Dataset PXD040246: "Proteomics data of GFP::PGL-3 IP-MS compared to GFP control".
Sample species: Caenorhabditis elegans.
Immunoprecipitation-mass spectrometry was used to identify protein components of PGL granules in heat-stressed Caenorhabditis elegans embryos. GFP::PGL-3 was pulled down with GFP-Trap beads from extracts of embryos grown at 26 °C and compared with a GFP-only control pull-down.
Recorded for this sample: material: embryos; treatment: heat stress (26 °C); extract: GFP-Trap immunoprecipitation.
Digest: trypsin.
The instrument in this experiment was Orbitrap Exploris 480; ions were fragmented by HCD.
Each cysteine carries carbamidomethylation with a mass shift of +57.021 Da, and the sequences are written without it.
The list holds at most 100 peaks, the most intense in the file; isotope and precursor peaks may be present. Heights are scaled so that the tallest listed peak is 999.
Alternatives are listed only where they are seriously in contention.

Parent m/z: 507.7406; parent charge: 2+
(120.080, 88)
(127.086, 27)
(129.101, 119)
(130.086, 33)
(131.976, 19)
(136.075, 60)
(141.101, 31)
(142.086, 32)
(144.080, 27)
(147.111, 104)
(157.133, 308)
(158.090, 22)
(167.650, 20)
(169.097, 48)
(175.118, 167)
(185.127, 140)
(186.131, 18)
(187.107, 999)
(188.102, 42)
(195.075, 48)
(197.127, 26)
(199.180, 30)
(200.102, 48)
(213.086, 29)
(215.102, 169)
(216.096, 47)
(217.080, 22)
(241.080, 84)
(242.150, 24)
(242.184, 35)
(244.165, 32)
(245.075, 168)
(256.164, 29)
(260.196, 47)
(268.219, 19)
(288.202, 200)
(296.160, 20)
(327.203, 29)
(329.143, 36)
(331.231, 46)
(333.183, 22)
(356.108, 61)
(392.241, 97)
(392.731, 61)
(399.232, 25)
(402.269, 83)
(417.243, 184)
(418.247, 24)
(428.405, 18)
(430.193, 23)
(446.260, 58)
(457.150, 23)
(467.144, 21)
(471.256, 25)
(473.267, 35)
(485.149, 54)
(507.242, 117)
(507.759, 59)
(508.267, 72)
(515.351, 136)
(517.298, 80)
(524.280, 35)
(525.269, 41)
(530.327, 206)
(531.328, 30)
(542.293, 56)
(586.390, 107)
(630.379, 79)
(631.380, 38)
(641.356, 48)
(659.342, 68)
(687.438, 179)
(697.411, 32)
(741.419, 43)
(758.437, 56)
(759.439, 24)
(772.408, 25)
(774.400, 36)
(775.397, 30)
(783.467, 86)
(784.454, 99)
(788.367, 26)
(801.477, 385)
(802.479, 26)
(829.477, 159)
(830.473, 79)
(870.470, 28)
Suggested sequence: (pyro)-QEDELEIR
Conf.: confident
Formula: C42H67N11O18
Mass error: +0.1 ppm
Share of listed intensity explained: 18%
Bond coverage: 6 of 7
Source protein: Succinate--CoA ligase [ADP-forming] subunit beta, mitochondrial (suca-1, P53588)
Precursor neutral mass: 1013.467 Da
Order not shown by the fragments: Q1-E2
Fragment matches:
  158.090 y1-NH3
  175.118 y1
  213.086 a2
  241.080 b2
  288.202 y2
  356.108 b3
  399.232 y3-H2O
  417.243 y3
  418.247 y3 isotope
  485.149 b4
  530.327 y4
  531.328 y4 isotope
  641.356 y5-H2O
  774.400 y6
  775.397 y6 isotope